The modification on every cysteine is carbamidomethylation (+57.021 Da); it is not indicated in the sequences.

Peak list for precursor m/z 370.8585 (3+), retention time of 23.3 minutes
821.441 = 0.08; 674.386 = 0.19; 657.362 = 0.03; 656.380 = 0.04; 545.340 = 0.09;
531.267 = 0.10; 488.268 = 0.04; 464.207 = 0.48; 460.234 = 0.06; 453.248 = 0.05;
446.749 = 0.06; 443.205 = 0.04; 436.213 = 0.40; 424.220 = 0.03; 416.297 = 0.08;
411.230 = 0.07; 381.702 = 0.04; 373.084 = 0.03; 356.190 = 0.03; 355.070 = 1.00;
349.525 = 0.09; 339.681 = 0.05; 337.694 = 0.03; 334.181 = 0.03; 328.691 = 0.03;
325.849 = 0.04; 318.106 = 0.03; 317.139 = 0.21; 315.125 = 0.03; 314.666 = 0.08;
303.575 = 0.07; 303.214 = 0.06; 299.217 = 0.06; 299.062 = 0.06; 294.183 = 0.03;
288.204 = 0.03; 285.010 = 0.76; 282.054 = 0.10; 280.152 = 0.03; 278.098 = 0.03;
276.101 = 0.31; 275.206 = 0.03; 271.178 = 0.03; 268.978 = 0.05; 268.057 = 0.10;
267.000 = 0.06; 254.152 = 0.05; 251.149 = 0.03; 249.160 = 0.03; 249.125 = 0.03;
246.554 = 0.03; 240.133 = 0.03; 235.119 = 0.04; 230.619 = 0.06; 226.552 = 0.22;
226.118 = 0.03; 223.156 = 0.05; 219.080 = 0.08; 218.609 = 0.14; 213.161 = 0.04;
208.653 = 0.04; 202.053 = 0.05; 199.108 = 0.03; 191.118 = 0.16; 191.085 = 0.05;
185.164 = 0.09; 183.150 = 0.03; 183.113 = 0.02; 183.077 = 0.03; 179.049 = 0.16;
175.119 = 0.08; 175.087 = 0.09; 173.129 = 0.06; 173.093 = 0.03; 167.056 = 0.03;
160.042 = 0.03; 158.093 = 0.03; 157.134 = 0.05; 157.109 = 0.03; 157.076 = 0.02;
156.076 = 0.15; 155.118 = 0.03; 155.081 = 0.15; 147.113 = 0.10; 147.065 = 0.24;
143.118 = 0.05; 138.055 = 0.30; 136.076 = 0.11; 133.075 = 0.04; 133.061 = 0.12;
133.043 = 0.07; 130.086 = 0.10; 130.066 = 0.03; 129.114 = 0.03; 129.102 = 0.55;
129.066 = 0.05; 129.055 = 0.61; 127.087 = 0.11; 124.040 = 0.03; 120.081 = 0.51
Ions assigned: 147.113 is y1, 303.214 is y2, 416.297 is y3, 208.653 is y3++, 545.340 is y4, 674.386 is y5, 337.694 is y5++, 821.441 is y6, 411.230 is y6++, 446.749 is y7++, 219.080 is b2, 129.102 is y1-H2O, 130.086 is y1-NH3, 656.380 is y5-H2O, 657.362 is y5-NH3, 328.691 is y5-H2O++, 155.081 is b2-CH4SO, 226.118 is b3-CH4SO, 191.085 is a2, 349.525 is precursor-CH4SO+++, 120.081 is immonium F, 129.114 is immonium R
Possible peptides:
- AM(ox)AFEEIRK, secure, 99%
PTMs: oxidation on M2
Molecular formula: C48H79N13O15S
Mass error: -0.2 ppm
Matched intensity: 23%
Protein match: Monosaccharide ABC transporter ATP-binding protein, CUT2 family (Ferpe_0156, H9U9W6)
Species: Fervidobacterium pennivorans
Residues the ladder does not order: A1-M2

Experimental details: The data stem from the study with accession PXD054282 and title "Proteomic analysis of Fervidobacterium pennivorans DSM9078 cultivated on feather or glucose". The sample analysed here came from Fervidobacterium pennivorans DSM 9078. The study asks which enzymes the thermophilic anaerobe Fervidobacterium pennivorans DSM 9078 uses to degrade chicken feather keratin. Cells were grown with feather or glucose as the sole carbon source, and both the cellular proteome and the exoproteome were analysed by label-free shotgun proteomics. Experimental condition: strain: DSM 9078; genome: CP003260. enzyme=trypsin. Acquired on Orbitrap Exploris 480.